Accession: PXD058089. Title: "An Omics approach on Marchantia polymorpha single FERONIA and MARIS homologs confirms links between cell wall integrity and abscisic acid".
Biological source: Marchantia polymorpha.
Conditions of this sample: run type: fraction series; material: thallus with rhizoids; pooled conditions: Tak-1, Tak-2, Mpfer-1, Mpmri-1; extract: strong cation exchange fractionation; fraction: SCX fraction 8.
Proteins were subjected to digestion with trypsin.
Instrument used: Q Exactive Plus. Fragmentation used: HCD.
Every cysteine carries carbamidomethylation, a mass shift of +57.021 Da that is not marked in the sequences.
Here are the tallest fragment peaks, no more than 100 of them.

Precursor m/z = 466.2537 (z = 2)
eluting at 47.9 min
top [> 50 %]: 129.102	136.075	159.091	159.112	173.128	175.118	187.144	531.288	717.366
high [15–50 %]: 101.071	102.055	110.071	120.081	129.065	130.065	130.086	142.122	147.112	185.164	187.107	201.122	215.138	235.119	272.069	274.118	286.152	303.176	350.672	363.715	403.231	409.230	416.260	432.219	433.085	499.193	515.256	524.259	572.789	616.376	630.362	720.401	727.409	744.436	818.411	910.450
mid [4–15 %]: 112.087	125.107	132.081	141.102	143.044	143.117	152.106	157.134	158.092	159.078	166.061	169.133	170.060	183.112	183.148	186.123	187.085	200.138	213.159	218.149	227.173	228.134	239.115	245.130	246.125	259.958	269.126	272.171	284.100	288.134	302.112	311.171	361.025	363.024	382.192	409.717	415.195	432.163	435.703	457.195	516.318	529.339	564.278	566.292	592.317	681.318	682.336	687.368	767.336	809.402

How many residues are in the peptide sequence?
It has 7 residues.

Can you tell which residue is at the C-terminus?
Arginine, i.e. R.

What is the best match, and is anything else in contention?
LTWVEQR, 99%

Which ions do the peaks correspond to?
y1	175.12
y2	303.18
y3	432.22
y4	531.29
y5	717.37
y6	818.41
y6^2	409.72
b2	215.14
y1-NH3	158.09
y2-NH3	286.15
y3-NH3	415.20
y5-NH3^2	350.67
a2	187.14
imm. Q	101.07
imm. E	102.06
imm. R-NH3	112.09
imm. W	159.09

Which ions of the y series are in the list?
y1, y2, y3, y4, y5 and y6.